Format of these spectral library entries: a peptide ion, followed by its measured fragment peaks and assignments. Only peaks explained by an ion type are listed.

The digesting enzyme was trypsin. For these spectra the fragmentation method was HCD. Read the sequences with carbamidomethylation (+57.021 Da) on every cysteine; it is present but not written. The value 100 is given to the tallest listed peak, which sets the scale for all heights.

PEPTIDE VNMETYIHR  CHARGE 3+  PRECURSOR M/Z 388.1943
{136.0758, 100%} "imm. Y"
{175.1190, 86%} "y1"
{197.0923, 21%} "b2-NH3"
{213.1358, 11%} "y3²⁺"
{214.1187, 20%} "b2"
{218.0959, 30%} "NM-CO internal"
{233.0955, 29%} "ME-CO internal"
{246.0921, 9%} "NM internal"
{261.0905, 16%} "ME internal"
{312.1787, 37%} "y2"
{425.2607, 70%} "y3"
{588.3287, 57%} "y4"
{689.3806, 62%} "y5"
{818.4221, 65%} "y6"
Estimated confidence: 0.99